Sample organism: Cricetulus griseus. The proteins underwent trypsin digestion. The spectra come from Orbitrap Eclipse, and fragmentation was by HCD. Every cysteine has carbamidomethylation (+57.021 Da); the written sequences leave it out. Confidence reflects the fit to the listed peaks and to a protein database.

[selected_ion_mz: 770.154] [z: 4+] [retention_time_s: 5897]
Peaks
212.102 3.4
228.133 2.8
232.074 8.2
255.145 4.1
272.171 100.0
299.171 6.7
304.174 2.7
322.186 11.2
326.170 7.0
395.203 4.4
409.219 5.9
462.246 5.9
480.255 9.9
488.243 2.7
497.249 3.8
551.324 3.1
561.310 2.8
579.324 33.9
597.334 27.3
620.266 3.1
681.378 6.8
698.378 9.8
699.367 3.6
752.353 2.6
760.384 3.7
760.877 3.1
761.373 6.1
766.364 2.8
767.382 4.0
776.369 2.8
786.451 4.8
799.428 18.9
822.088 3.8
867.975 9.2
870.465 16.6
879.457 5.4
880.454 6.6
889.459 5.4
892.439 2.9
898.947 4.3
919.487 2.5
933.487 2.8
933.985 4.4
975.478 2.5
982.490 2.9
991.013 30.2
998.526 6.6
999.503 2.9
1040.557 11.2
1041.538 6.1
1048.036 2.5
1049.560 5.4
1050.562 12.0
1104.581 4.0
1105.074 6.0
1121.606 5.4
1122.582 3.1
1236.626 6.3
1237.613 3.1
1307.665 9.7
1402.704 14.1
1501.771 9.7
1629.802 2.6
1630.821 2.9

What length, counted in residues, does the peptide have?
28 residues in total.

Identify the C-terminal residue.
Arginine, i.e. R.

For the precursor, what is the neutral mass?
3076.587 Da; that is (m/z − 1.00728) times 4.

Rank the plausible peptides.
AIHSAVPSETVLRPLYMDVQATTPLDPR
Confidence: 99%
Lower-ranked matches: none

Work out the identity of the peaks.
228.133: int(VQ); 255.145: y2-NH3; 272.171: y2; 299.171: y5²⁺; 304.174: b3-H2O; 322.186: b3; 326.170: int(PLD); 395.203: int(HSAV); 409.219: b4; 462.246: b5-H2O; 480.255: b5; 488.243: b10-H2O²⁺; 497.249: b10²⁺; 551.324: a6; 561.310: b6-H2O; 579.324: b6; 597.334: y5; 681.378: b13²⁺; 698.378: y6; 786.451: b15²⁺; 799.428: y7; 867.975: b16²⁺; 870.465: y8; 919.487: y25³⁺; 975.478: b10-H2O; 982.490: b18-NH3²⁺; 991.013: b18²⁺; 998.526: y9; 1104.581: b20²⁺; 1105.074: b20²⁺ isotope

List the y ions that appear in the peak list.
y2, y5, y6, y7, y8, y9 and y25.

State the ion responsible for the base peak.
Peak at m/z 272.171, assigned y2: the last 2 residues (PR), charge 1+.